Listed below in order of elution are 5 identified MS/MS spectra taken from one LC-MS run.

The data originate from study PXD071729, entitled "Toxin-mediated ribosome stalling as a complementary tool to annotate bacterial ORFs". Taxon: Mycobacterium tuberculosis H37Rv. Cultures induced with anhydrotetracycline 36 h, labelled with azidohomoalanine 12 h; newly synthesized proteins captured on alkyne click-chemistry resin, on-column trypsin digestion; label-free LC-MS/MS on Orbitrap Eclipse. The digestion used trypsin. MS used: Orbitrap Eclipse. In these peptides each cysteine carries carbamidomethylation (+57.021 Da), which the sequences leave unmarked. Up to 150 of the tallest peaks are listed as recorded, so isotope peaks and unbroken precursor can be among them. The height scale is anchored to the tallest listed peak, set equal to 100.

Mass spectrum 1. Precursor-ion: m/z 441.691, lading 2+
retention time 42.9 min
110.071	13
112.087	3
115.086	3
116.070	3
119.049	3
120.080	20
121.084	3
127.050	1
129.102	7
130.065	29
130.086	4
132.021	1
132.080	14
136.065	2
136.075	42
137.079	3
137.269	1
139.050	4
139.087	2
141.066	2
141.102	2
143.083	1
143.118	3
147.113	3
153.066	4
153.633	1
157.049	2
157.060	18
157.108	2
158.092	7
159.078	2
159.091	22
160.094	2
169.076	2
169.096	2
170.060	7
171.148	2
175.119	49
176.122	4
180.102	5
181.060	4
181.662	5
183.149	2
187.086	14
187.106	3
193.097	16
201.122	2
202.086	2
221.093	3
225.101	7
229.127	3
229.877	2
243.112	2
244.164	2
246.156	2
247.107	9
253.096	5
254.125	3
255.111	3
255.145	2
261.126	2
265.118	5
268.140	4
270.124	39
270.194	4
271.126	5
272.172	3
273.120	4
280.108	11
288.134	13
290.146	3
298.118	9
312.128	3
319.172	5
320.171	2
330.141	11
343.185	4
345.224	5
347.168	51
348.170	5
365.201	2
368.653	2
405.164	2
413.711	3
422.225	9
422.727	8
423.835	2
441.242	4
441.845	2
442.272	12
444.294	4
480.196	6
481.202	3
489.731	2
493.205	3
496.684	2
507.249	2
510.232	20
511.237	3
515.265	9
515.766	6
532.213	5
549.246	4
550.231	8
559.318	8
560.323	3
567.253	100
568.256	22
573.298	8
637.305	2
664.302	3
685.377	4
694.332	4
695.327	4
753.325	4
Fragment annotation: 175.119 = y1, 290.146 = y2, 347.168 = y3, 510.232 = y4, 567.253 = y5, 753.325 = y6, 157.108 = y1-H2O, 158.092 = y1-NH3, 273.120 = y2-NH3, 330.141 = y3-NH3, 493.205 = y4-NH3, 247.107 = y4-NH3++, 549.246 = y5-H2O, 550.231 = y5-NH3, 368.653 = y6-NH3++, 298.118 = b2-H2O, 288.134 = a2, 193.097 = internal-GY-CO, 221.093 = internal-GY, 112.087 = Imm-R-NH3, 136.075 = Imm-Y, 159.091 = Imm-W, 137.079 = Imm-Y isotope, 160.094 = Imm-W isotope, 176.122 = y1 isotope, 348.170 = y3 isotope, 511.237 = y4 isotope, 568.256 = y5 isotope
Best match: EWGYGDR [confident, 99%]
Formula: C39H51N11O13
Protein match: Uncharacterized oxidoreductase Rv2298 (Rv2298, P9WQA7)
Protein's organism: Mycobacterium tuberculosis
Observed mass: 881.367 Da
Residues whose order the peaks leave open: none
Further peaks fit a co-eluting peptide: HGGGGGGFGGGGFGSR, charge 3, m/z 440.87; its peaks: 319.172 = y3, 480.196 = b7, 637.305 = y7, 694.332 = y8

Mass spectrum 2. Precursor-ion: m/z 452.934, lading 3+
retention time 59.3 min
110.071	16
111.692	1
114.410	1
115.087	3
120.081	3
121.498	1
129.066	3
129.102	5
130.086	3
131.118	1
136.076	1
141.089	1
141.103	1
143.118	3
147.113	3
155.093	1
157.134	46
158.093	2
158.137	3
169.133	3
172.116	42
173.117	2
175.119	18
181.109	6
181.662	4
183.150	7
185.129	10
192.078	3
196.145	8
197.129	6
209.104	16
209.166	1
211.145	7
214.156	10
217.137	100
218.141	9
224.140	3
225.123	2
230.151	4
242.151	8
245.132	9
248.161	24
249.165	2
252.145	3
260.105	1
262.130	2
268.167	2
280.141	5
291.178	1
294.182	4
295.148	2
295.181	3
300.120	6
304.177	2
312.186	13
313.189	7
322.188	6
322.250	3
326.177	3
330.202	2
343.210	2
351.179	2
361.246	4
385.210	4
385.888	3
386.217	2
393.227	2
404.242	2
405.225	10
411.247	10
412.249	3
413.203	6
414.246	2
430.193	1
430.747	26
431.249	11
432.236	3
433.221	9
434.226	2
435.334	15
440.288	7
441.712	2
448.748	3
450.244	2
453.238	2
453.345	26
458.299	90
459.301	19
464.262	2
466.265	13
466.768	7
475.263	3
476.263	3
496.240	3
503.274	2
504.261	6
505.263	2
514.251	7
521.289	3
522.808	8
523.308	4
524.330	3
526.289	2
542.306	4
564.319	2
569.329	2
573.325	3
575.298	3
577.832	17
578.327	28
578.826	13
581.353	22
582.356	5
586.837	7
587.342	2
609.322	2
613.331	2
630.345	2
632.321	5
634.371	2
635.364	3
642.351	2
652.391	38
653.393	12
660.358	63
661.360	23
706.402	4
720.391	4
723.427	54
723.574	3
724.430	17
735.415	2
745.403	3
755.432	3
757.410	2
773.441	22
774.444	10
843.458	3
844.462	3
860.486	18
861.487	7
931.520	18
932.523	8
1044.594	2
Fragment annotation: 175.119 = y1, 411.247 = y3, 524.330 = y4, 581.353 = y5, 291.178 = y5++, 652.391 = y6, 723.427 = y7, 860.486 = y8, 430.747 = y8++, 931.520 = y9, 466.265 = y9++, 522.808 = y10++, 586.837 = y11++, 185.129 = b2, 634.371 = b6, 158.093 = y1-NH3, 635.364 = y6-NH3, 706.402 = y7-NH3, 843.458 = y8-NH3, 578.327 = y11-NH3++, 295.181 = b3-H2O, 157.134 = a2, 242.151 = internal-AGL, 280.141 = internal-AHA, 313.189 = internal-QIA, 322.188 = internal-IAH, 351.179 = internal-AHAA, 393.227 = internal-IAHA, 450.244 = internal-QIAH, 110.071 = Imm-H, 158.137 = a2 isotope, 412.249 = y3 isotope, 431.249 = y8++ isotope, 466.768 = y9++ isotope, 523.308 = y10++ isotope, 578.826 = y11-NH3++ isotope, 582.356 = y5 isotope, 587.342 = y11++ isotope, 653.393 = y6 isotope, 724.430 = y7 isotope, 844.462 = y8-NH3 isotope, 861.487 = y8 isotope, 932.523 = y9 isotope
Best match: ALQIAHAAGLVHR [confident, 99%]
Formula: C60H101N21O15
Protein match: Serine/threonine-protein kinase PknA (pknA, P9WI83)
Protein's organism: Mycobacterium tuberculosis
Observed mass: 1355.780 Da
Residues whose order the peaks leave open: A1-L2, V11-H12
Further peaks fit a co-eluting peptide: MISDPLTK, charge 2, m/z 452.74; its peaks: 147.113 = y1, 245.132 = b2, 248.161 = y2, 361.246 = y3, 458.299 = y4, 573.325 = y5, 660.358 = y6, 773.441 = y7

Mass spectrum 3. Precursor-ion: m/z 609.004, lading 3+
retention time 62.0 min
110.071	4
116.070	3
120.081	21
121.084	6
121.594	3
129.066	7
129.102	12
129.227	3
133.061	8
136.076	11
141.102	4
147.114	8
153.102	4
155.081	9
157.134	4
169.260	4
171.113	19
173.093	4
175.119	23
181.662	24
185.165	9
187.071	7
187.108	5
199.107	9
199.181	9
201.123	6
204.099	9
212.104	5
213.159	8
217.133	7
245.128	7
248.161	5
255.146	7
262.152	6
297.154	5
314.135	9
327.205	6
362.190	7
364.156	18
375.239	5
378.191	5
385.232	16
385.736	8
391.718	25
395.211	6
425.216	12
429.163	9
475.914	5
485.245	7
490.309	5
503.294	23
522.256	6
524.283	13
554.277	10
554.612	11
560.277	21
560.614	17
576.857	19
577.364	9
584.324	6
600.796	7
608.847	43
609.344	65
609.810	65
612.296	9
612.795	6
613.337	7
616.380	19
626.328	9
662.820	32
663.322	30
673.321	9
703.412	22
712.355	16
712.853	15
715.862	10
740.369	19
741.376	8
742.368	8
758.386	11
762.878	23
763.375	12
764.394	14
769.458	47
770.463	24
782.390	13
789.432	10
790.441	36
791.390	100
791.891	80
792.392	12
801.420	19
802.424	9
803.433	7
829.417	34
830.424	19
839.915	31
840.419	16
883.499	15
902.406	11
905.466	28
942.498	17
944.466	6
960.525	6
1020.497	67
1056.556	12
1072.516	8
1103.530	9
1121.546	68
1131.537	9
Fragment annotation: 147.114 = y1, 769.458 = y7, 385.232 = y7++, 883.499 = y8, 485.245 = b5, 584.324 = b6, 758.386 = b8, 829.417 = b9, 942.498 = b10, 1056.556 = b11, 129.102 = y1-H2O, 790.441 = y16-H2O++, 740.369 = b8-H2O, 801.420 = a9, 385.736 = y7++ isotope, 741.376 = b8-H2O isotope, 770.463 = y7 isotope, 802.424 = a9 isotope, 803.433 = a9 2nd isotope, 830.424 = b9 isotope
Best match: ARGAEVSSALNPAQQVVK [fairly confident, 90%]
Formula: C77H133N25O26
Protein match: Signal recognition particle protein (ffh, P9WGD7)
Protein's organism: Mycobacterium tuberculosis
Observed mass: 1823.990 Da
Residues whose order the peaks leave open: A1-E5, P12-V17

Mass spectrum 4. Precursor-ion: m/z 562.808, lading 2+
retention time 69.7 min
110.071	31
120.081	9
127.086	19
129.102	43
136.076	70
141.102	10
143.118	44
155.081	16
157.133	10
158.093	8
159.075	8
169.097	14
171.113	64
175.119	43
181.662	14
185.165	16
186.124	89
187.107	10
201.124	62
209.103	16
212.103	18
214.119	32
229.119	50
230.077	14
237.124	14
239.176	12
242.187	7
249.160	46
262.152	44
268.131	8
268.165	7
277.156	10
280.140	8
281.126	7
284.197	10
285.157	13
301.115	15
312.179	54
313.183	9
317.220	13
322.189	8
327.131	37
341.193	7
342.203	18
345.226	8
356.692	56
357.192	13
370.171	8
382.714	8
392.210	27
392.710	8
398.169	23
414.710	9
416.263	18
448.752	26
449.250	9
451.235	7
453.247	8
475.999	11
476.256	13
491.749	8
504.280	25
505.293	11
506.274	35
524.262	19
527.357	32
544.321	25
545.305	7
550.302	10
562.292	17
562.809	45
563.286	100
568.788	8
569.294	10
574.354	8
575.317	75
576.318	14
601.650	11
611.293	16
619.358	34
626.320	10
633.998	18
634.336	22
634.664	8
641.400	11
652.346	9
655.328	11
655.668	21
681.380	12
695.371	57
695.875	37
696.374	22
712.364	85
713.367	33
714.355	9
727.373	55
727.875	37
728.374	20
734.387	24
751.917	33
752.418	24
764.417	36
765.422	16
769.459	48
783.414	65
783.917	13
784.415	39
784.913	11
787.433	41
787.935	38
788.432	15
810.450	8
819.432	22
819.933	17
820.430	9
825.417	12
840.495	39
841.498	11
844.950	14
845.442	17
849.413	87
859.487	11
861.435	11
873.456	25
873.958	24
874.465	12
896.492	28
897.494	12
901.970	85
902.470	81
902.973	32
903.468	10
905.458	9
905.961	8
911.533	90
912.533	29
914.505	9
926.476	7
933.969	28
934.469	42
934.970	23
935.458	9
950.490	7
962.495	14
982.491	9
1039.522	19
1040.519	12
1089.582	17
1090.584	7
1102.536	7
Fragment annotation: 175.119 = y1, 262.152 = y2, 504.280 = y4, 575.317 = y5, 356.692 = y6++, 783.414 = y7, 392.210 = y7++, 896.492 = y8, 448.752 = y8++, 505.293 = y9++, 229.119 = b2, 342.203 = b3, 550.302 = b5, 950.490 = b9, 158.093 = y1-NH3, 845.442 = b8-H2O, 201.124 = a2, 562.809 = p++, 280.140 = internal-AHA, 322.189 = internal-LAH, 110.071 = Imm-H, 357.192 = y6++ isotope, 392.710 = y7++ isotope, 449.250 = y8++ isotope, 576.318 = y5 isotope, 784.415 = y7 isotope, 897.494 = y8 isotope
Best match: DLLAHALESR [confident, 99%]
Formula: C48H81N15O16
Protein match: Conserved protein (Rv3218, O05848)
Protein's organism: Mycobacterium tuberculosis
Observed mass: 1123.601 Da
Residues whose order the peaks leave open: L7-E8
Further peaks fit a co-eluting peptide: LKNPMNYLTSPDHR, charge 3, m/z 562.62; its peaks: 242.187 = b2, 312.179 = y2, 524.262 = y4, 611.293 = y5, 825.417 = y7, 861.435 = b7, 1102.536 = y9

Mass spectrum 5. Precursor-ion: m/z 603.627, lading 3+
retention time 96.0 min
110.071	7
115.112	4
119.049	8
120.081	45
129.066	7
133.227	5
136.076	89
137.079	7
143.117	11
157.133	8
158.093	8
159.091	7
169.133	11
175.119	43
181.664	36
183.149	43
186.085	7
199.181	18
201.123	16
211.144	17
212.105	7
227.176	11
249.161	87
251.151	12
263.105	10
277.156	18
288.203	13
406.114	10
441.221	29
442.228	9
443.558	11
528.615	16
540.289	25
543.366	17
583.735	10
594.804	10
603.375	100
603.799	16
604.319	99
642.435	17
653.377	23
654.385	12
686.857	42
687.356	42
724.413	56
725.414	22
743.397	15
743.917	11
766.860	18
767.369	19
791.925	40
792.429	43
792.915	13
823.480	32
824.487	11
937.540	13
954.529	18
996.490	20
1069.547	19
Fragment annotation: 175.119 = y1, 441.221 = y3, 540.289 = y4, 653.377 = y5, 724.413 = y6, 823.480 = y7, 954.529 = y8, 1069.547 = y9, 766.860 = y13++, 277.156 = b2, 158.093 = y1-NH3, 212.105 = y3-H2O++, 249.161 = a2, 263.105 = internal-FD, 110.071 = Imm-H, 120.081 = Imm-F, 136.076 = Imm-Y, 137.079 = Imm-Y isotope, 442.228 = y3 isotope, 654.385 = y5 isotope, 725.414 = y6 isotope, 824.487 = y7 isotope
Best match: YLFDNSDMVALVHER [confident, 99%]
Formula: C80H121N21O25S
Protein match: Medium/long-chain-fatty-acid--CoA/3-oxocholest-4-en-26-oate--CoA ligase (fadD19, P9WQ51)
Protein's organism: Mycobacterium tuberculosis
Observed mass: 1807.859 Da
Residues whose order the peaks leave open: Y1-L2, F3-S6, H13-E14